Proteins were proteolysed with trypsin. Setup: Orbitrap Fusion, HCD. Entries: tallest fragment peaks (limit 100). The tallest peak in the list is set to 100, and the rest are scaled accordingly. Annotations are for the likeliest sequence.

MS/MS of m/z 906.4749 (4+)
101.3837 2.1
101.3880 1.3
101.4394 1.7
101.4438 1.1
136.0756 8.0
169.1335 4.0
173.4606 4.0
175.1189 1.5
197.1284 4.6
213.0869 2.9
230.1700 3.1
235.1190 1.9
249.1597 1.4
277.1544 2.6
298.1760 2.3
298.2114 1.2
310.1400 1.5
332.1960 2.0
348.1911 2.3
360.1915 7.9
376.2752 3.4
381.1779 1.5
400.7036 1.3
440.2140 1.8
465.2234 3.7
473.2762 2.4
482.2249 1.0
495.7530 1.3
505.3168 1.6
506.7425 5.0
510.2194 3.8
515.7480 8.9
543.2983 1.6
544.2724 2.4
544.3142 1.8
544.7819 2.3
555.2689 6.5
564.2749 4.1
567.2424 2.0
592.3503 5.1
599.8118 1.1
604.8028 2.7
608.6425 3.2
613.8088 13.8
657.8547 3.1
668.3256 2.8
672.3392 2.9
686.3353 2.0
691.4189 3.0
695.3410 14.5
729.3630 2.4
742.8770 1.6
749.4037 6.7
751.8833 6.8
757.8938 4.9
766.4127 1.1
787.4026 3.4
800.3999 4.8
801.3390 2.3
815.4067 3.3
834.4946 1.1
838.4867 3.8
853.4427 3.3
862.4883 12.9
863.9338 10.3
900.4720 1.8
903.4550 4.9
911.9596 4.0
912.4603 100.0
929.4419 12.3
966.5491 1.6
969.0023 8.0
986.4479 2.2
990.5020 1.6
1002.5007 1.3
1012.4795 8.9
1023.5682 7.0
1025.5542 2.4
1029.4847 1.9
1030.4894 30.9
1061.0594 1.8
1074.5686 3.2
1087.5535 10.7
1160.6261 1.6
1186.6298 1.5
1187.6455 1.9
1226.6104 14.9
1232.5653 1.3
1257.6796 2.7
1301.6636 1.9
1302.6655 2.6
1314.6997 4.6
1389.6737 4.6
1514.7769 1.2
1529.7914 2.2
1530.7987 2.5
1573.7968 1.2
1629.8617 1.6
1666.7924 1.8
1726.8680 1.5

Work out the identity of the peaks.
y1+ at 376.2752, y2+ at 505.3168, y3+ at 592.3503, y4+ at 691.4189, y5+ at 838.4867, y6+ at 966.5491, y7+ at 1023.5682, y8+ at 1160.6261, y9+ at 1257.6796, y10+ at 1314.6997, y10++ at 657.8547, y12+ at 1514.7769, y12++ at 757.8938, y13++ at 815.4067, y14+ at 1726.8680, y14++ at 863.9338, y15++ at 912.4603, y15+++ at 608.6425, y16++ at 969.0023, y18++ at 1061.0594, b3+ at 543.2983, b4+ at 672.3392, b5+ at 729.3630, b6+ at 800.3999, b7+ at 929.4419, b8+ at 1030.4894, b10+ at 1226.6104, b11+ at 1389.6737, b13+ at 1573.7968, y15-H2O++ at 903.4550, b8-H2O+ at 1012.4795, a8+ at 1002.5007, int(PV-CO) at 169.1335, int(PV) at 197.1284, int(PD) at 213.0869, int(PH) at 235.1190, int(YL-CO) at 249.1597, int(YL) at 277.1544, int(TPV) at 298.1760, int(LAL) at 298.2114, int(PPD) at 310.1400, int(YLA) at 348.1911, int(PVY) at 360.1915, int(PPDA) at 381.1779, int(PVYL) at 473.2762, int(PPDAE) at 510.2194, int(PVYLA) at 544.3142, int(PPDAEG) at 567.2424, immonium Y at 136.0756, whole tag at 230.1700

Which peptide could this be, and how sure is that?
(+229.16)-SPEEGAETPVYLALLPPDAEGPHGQFVSEK(+229.16) - 99%

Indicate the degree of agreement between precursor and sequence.
By calculation the m/z is 906.4725, which means an error of +2.7 ppm.

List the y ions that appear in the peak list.
y1, y2, y3, y4, y5, y6, y7, y8, y9, y10, y12, y13, y14, y15, y16 and y18.

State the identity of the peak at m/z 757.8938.
You are looking at y12++ at m/z 757.8938, which corresponds to the last 12 residues (AEGPHGQFVSEK), charge 2+.